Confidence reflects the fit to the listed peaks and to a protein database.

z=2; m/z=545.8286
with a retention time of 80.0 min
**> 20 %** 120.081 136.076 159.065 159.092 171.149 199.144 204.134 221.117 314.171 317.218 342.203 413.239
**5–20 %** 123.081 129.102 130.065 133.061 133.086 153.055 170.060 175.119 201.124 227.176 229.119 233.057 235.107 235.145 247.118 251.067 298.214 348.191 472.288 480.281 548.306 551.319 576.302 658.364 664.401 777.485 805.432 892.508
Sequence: VVDLLAYIGK
Match probability: 0.99
Chemical formula: C52H87N11O14
Calculated mass: 1089.6434 Da
Explained intensity: 62%
Source protein: Glyceraldehyde 3-phosphate dehydrogenase catalytic domain-containing protein (PTSG_11670, F2TY42)
Position in protein: 107-116
Protein's organism: Salpingoeca rosetta
Order not shown by the fragments: G9-K10
Identified fragments: 171.149 is a2, 413.239 is int. DLLA, 136.076 is Y immonium, 204.134 is y2, 199.144 is b2, 317.218 is y3, 314.171 is b3, 342.203 is int. DLL, 480.281 is y4, 892.508 is y8, 551.319 is y5, 229.119 is int. DL, 664.401 is y6, 348.191 is int. LAY, 201.124 is int. DL-CO, 129.102 is y1-H2O, 777.485 is y7, 235.107 is int. AY, 227.176 is int. LL, 298.214 is int. LLA

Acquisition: The digest was prepared with trypsin.